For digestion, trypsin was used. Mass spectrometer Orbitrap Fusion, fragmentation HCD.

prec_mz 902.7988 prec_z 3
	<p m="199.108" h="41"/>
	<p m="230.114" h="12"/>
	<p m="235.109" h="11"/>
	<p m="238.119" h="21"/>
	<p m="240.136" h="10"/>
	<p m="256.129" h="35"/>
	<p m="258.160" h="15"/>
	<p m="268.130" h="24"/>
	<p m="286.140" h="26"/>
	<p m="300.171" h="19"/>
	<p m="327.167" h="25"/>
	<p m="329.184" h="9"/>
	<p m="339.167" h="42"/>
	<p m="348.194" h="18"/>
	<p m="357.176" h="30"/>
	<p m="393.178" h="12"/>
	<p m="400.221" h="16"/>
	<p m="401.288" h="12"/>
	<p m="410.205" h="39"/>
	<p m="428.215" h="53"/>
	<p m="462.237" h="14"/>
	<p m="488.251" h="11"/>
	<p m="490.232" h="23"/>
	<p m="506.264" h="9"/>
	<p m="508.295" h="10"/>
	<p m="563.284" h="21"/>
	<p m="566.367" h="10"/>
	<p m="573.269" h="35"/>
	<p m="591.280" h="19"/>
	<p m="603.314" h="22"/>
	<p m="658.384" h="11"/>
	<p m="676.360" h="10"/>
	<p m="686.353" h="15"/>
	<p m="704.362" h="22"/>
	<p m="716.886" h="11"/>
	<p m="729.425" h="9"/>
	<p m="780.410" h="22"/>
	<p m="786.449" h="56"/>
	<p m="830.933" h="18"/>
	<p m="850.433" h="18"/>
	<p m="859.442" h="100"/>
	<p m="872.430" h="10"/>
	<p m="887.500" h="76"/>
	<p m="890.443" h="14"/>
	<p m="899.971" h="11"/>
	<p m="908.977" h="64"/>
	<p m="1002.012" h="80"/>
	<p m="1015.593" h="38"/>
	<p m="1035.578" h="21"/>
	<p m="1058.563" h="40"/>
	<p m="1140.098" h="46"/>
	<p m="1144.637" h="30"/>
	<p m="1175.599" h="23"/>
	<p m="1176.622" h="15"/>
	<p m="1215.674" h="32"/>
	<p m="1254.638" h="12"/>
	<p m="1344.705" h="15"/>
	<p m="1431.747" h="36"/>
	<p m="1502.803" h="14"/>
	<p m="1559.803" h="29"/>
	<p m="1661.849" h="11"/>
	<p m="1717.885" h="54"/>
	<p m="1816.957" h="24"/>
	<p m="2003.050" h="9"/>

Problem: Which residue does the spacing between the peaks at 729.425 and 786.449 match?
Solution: The gap equals 57.024 and corresponds to glycine (G), which has a residue mass of 57.021.

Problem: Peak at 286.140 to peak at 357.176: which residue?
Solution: The match is alanine (A): gap 71.036, residue mass 71.037.

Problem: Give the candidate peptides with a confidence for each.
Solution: TPSAAYLWVGTGASEAEKTGAQELLR, probability 0.99

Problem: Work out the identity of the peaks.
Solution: 199.108 is b2, 230.114 is internal-SAA, 235.109 is internal-AY, 238.119 is internal-PSA-18, 256.129 is internal-PSA, 268.130 is b3-18, 286.140 is b3, 300.171 is internal-LW, 327.167 is internal-PSAA, 329.184 is a4, 339.167 is b4-18, 348.194 is internal-AYL, 357.176 is b4, 393.178 is internal-SAAY, 400.221 is a5, 401.288 is y3, 410.205 is b5-18, 428.215 is b5, 490.232 is internal-PSAAY, 508.295 is y9(2+), 563.284 is a6, 573.269 is b6-18, 591.280 is b6, 603.314 is internal-PSAAYL, 658.384 is y5, 686.353 is b7-18, 704.362 is b7, 729.425 is y6, 780.410 is y15(2+), 786.449 is y7, 830.933 is y16(2+), 850.433 is y17-18(2+), 859.442 is y17(2+), 872.430 is b8-18, 887.500 is y8, 890.443 is b8, 899.971 is y18-18(2+), 908.977 is y18(2+), 1002.012 is y19(2+), 1015.593 is y9, 1058.563 is y20(2+), 1140.098 is y21(2+), 1144.637 is y10, 1175.599 is y22(2+), 1215.674 is y11, 1254.638 is y24(2+), 1344.705 is y12, 1431.747 is y13, 1502.803 is y14, 1559.803 is y15, 1717.885 is y17, 1816.957 is y18, 2003.050 is y19

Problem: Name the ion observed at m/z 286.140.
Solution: m/z 286.140 is identified as b3, representing the first 3 residues (TPS), charge 1+.

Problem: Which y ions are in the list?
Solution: y3, y5, y6, y7, y8, y9, y10, y11, y12, y13, y14, y15, y16, y17, y18, y19, y20, y21, y22 and y24.